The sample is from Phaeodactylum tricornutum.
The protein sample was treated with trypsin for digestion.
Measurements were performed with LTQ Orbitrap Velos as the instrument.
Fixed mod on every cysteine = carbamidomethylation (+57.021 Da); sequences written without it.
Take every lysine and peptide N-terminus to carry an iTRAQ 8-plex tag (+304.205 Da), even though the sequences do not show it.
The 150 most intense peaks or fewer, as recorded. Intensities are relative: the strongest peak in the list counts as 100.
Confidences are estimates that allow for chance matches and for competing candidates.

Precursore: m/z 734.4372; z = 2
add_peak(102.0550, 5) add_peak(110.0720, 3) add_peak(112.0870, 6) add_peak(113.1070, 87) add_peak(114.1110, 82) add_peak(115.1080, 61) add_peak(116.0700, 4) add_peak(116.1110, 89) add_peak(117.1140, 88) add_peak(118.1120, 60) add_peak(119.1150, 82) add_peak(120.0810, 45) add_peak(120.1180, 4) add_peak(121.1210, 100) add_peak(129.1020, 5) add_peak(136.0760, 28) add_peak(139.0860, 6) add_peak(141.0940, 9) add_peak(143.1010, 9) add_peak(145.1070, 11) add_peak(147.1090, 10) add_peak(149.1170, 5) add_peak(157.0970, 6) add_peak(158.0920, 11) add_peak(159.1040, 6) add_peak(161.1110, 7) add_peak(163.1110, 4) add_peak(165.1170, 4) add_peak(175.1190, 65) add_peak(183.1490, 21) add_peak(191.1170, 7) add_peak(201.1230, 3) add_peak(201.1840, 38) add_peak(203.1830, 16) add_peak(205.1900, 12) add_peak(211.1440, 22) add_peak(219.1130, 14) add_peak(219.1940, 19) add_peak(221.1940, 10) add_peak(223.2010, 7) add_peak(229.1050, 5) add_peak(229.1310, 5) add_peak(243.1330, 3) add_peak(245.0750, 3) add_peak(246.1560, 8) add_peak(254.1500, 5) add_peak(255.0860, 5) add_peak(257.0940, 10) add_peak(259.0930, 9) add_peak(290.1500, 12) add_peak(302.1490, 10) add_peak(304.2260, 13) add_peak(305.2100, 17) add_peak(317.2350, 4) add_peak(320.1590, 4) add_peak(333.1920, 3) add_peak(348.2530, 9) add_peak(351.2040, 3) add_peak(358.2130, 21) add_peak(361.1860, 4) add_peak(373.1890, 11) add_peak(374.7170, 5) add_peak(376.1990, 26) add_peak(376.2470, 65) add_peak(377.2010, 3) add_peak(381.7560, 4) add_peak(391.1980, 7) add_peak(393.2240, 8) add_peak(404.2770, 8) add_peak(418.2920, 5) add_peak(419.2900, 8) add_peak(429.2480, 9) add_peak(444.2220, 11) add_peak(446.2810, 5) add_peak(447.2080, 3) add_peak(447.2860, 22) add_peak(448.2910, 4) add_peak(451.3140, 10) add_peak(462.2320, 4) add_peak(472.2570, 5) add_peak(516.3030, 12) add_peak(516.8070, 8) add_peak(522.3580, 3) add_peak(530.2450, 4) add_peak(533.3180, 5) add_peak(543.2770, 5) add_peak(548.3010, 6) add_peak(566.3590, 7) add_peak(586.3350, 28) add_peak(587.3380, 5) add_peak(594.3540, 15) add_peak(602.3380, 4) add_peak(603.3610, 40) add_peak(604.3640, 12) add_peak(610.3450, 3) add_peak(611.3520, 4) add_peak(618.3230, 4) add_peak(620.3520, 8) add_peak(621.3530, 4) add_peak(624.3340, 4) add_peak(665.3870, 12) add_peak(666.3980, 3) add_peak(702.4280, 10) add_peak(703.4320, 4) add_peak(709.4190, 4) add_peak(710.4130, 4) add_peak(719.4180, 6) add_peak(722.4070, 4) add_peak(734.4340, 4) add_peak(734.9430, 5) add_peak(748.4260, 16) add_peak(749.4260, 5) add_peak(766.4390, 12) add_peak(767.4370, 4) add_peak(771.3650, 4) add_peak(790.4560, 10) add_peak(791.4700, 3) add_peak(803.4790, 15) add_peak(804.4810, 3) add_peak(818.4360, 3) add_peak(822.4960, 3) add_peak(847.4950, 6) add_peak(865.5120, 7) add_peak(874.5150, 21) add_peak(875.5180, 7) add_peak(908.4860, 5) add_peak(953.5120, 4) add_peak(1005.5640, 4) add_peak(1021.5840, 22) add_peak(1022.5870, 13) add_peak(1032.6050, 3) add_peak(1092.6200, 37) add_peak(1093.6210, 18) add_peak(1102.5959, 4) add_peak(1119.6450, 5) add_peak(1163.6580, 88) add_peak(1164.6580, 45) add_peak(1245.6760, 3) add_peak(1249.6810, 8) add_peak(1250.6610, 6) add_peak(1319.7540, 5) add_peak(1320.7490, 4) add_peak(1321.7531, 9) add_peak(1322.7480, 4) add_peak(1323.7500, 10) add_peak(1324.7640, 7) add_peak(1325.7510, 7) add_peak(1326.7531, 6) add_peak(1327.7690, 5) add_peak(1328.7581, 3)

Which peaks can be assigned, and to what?
175.12 -> y1 +R, 246.16 -> y2 +A, 393.22 -> y3 +F, 603.36 -> y5 +PI, 702.43 -> y6 +V, 803.48 -> y7 +T, 874.52 -> y8 +A, 1021.58 -> y9 +F, 1092.62 -> y10 +A, 376.25 -> b1 +A, 447.29 -> b2 +A, 594.35 -> b3 +F, 665.39 -> b4 +A, 766.44 -> b5 +T, 865.51 -> b6 +V, 158.09 -> y1-17, 229.13 -> y2-17, 376.20 -> y3-17, 586.34 -> y5-17, 429.25 -> y8-17^2, 748.43 -> b5-18, 847.50 -> b6-18, 348.25 -> a1, 419.29 -> a2, 566.36 -> a3, 734.43 -> precursor^2, 183.15 -> int. PI-28, 191.12 -> int. AF-28, 201.12 -> int. TV, 211.14 -> int. PI, 219.11 -> int. AF, 290.15 -> int. AFA, 302.15 -> int. FAT-18, 320.16 -> int. FAT, 358.21 -> int. PIF, 391.20 -> int. AFAT, 112.09 -> Imm-R-17, 305.21 -> tag ion, 113.11 -> reporter, 114.11 -> reporter, 115.11 -> reporter, 116.11 -> reporter, 117.11 -> reporter, 118.11 -> reporter, 119.12 -> reporter, 120.12 -> reporter, 121.12 -> reporter, 377.20 -> y3-17 13C, 448.29 -> b2 13C, 587.34 -> y5-17 13C, 604.36 -> y5 13C, 703.43 -> y6 13C, 749.43 -> b5-18 13C, 767.44 -> b5 13C, 804.48 -> y7 13C, 875.52 -> y8 13C, 1022.59 -> y9 13C, 1093.62 -> y10 13C

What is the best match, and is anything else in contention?
AAFATVPIFAR (0.99)

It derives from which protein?
Calmodulin (PTTT1_LOCUS22633, A0A8J9S521), residues 535 to 545.